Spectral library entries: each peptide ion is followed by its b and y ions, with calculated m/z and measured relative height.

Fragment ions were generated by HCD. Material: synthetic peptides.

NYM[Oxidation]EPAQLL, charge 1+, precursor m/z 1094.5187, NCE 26
425.149 11 b3
541.334 100 y5
554.192 32 b4
670.377 16 y6
722.281 14 b6
817.412 10 y7
850.340 29 b7
963.424 51 b8

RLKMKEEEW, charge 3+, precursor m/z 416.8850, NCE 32
205.097 75 y1
265.168 4 b4^2
270.192 23 b2
329.215 20 b5^2
393.736 20 b6^2
398.287 32 b3
458.258 53 b7^2
522.779 100 b8^2
529.328 24 b4
657.423 22 b5
720.320 4 y5
786.465 15 b6
851.360 2 y6
915.508 4 b7

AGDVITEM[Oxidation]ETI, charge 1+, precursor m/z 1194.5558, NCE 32
129.066 2 b2
132.102 4 y1
233.150 9 y2
244.093 65 b3
343.161 100 b4
362.192 4 y3
456.245 34 b5
509.228 29 y4
557.293 21 b6
638.270 7 y5
686.336 27 b7
739.318 12 y6
833.371 12 b8
852.402 5 y7
962.414 11 b9

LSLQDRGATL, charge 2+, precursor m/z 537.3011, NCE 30
132.102 23 y1
201.123 59 b2
233.150 50 y2
314.207 2 b3
380.701 6 y7^2
385.711 1 b7^2
421.230 4 b8^2
437.243 30 y8^2
442.266 4 b4
471.754 12 b9^2
480.759 5 y9^2
517.309 13 y5
557.293 1 b5
632.336 55 y6
713.394 7 b6
760.395 100 y7
770.416 4 b7
841.453 41 b8
873.479 79 y8
942.500 27 b9
960.511 84 y9

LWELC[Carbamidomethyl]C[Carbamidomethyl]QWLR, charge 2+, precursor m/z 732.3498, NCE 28
175.119 18 y1
288.203 11 y2
300.171 59 b2
429.213 32 b3
461.705 3 y6^2
474.282 12 y3
542.297 7 b4
675.808 14 y9^2
762.372 23 y5
922.402 60 y6
1035.486 60 y7
1164.529 100 y8
1350.608 4 y9

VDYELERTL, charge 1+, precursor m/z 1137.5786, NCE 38
132.102 2 y1
215.103 21 b2
233.150 8 y2
378.166 44 b3
389.251 32 y3
507.209 38 b4
518.293 16 y4
620.293 7 b5
631.377 28 y5
749.335 3 b6
760.420 5 y6
905.436 15 b7
923.483 100 y7
1006.484 3 b8
1038.510 4 y8

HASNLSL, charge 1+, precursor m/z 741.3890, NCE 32
209.103 100 b2
296.135 22 b3
410.178 28 b4
523.262 50 b5
610.294 18 b6

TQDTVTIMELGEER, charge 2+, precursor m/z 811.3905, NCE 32
175.119 13 y1
230.114 50 b2
304.162 17 y2
345.140 26 b3
433.204 3 y3
446.188 15 b4
490.226 19 y4
545.257 4 b5
603.310 19 y5
646.304 2 b6
732.352 19 y6
863.393 59 y7
976.477 31 y8
1077.525 100 y9
1176.593 27 y10
1277.641 20 y11
1392.667 44 y12

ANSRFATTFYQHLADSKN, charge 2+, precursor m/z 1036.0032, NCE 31
186.087 6 b2
261.156 22 y2
348.188 63 y3
429.220 14 b4
463.215 32 y4
498.749 5 b9^2
534.252 68 y5
576.289 8 b5
580.280 9 b10^2
647.336 62 y6
712.844 85 y12^2
748.374 18 b7
769.381 65 b13^2
784.395 46 y7
804.900 43 b14^2
849.421 17 b8
862.413 100 b15^2
905.929 22 b16^2
912.453 12 y8
969.977 85 b17^2
996.490 48 b9
1075.517 11 y9
1159.553 40 b10
1222.585 8 y10
1287.612 95 b11
1424.680 40 y12
1537.755 26 b13
1608.792 11 b14
1723.819 8 b15

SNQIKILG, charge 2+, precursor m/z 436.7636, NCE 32
189.123 65 y2
202.082 74 b2
302.207 12 y3
330.141 93 b3
430.302 58 y4
443.225 51 b4
543.386 36 y5
571.320 22 b5
684.404 100 b6

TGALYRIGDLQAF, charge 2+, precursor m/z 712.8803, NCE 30
159.076 56 b2
166.086 89 y1
230.114 100 b3
237.123 75 y2
343.198 16 b4
365.182 8 y3
474.251 26 b9^2
478.266 9 y4
506.261 10 b5
530.793 17 b10^2
594.822 21 b11^2
630.341 15 b12^2
662.362 38 b6
775.446 16 b7
832.468 14 b8
919.500 17 y8
947.495 94 b9
1060.579 66 b10
1082.563 36 y9
1188.637 60 b11
1195.647 14 y10
1259.674 10 b12

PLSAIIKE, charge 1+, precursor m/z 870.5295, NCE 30
148.060 9 y1
211.144 12 b2
276.155 12 y2
298.176 19 b3
369.213 100 b4
389.239 11 y3
482.297 100 b5
502.324 8 y4
573.361 7 y5
595.381 29 b6
660.393 8 y6
723.476 13 b7